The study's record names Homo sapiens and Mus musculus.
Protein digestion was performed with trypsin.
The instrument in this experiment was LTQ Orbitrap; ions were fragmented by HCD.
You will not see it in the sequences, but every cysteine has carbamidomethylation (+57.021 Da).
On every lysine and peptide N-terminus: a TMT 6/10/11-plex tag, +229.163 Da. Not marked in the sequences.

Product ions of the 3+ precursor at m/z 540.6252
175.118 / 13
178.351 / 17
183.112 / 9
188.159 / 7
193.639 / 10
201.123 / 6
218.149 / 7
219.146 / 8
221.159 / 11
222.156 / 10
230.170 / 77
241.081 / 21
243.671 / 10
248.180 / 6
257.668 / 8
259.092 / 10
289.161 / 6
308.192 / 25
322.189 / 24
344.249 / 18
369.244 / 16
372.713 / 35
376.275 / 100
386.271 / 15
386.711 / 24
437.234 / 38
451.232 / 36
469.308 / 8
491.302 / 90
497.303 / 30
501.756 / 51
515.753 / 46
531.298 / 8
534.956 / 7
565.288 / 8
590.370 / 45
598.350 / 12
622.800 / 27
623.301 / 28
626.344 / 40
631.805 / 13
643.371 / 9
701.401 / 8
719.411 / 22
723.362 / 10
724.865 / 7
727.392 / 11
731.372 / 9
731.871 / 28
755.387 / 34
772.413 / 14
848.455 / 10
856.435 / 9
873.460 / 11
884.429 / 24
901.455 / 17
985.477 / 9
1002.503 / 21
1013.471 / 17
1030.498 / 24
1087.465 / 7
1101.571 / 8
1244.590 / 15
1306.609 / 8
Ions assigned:
b1(2+): 193.639
tag ion: 230.170
internal EE-18: 241.081
b2(2+): 257.668
internal EE: 259.092
b3(2+): 322.189
y1: 376.275
b1: 386.271
b4(2+): 386.711
b5(2+): 451.232
y2: 491.302
b2-17: 497.303
b6(2+): 515.753
b7(2+): 565.288
y3: 590.370
b8(2+): 622.800
b8(2+) iso1: 623.301
b3-17: 626.344
b3: 643.371
y4-18: 701.401
y4: 719.411
b4-17: 755.387
b4: 772.413
y5: 848.455
a5: 873.460
b5-17: 884.429
b5: 901.455
a6: 1002.503
b6-17: 1013.471
b6: 1030.498
b8: 1244.590
ID: RQEEEEVDK, 99%
Monoisotopic mass: 1618.8568 Da; Precursor mass error: -1.9 ppm; Matched intensity: 66%; Bonds covered: 8 of 8; Neutral mass: 1618.854 Da; Order not fixed by the main ion series: none